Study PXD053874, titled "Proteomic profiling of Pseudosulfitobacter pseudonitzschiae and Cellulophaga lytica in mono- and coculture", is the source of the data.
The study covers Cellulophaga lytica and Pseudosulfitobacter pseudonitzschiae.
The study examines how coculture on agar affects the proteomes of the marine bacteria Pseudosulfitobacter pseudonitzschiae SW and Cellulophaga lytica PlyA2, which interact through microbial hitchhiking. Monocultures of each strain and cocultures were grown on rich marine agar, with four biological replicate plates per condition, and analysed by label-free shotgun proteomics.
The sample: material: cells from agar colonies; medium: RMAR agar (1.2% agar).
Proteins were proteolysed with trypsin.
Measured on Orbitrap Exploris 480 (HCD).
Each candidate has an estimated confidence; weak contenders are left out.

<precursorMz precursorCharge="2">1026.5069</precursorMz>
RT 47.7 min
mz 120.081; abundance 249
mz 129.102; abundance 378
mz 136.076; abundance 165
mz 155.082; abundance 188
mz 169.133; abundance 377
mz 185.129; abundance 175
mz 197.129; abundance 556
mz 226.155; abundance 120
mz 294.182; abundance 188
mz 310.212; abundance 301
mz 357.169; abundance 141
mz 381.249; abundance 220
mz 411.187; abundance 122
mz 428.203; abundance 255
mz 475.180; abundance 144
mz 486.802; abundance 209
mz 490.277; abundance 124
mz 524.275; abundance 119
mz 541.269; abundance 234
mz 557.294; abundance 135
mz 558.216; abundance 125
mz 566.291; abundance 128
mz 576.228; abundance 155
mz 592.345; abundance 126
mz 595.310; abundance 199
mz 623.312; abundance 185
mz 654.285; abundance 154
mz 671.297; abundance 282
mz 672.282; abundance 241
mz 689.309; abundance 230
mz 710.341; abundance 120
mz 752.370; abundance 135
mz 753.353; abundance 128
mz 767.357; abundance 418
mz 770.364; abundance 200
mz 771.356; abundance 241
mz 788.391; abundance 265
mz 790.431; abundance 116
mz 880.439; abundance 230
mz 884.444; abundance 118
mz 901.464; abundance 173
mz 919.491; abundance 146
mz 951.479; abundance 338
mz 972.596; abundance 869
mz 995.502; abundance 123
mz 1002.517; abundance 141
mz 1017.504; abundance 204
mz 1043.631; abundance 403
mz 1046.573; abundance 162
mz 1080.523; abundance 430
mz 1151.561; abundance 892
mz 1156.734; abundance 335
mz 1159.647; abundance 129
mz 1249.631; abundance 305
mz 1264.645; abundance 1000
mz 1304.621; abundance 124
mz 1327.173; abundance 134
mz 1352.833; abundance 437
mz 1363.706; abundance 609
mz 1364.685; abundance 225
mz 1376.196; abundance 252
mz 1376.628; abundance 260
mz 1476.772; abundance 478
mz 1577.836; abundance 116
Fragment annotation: y2 +KF (294.182) | y4 +TE (524.275) | y5 +A (595.310) | y6 +D (710.341) | y7 +G (767.357) | y8 +L (880.439) | y9 +A (951.479) | y10 +E (1080.523) | y11 +A (1151.561) | y12 +L (1264.645) | y13 +V (1363.706) | y15 +TL (1577.836) | b5 (475.180) | b6 +T (576.228) | b7 +L (689.309) | b8 +V (788.391) | b9 +L (901.464) | b6-H2O (558.216) | b7-H2O (671.297) | b7-NH3 (672.282) | b8-H2O (770.364) | b8-NH3 (771.356) | b9-NH3 (884.444) | precursor-H2O^2 (1017.504) | internal LA (185.129) | Imm-F (120.081)
Ranked matches:
1. SGNTDTLVLAEALGDATEKF - 0.90
Calculated monoisotopic mass: 2051.0059 Da
Share of listed intensity explained: 45%
Cleavages seen: 13 of 19
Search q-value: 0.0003
Protein's organism: Cellulophaga lytica
Specificity: one end was not made by the enzyme
Order taken from the database: S1-D5, T17-E18, K19-F20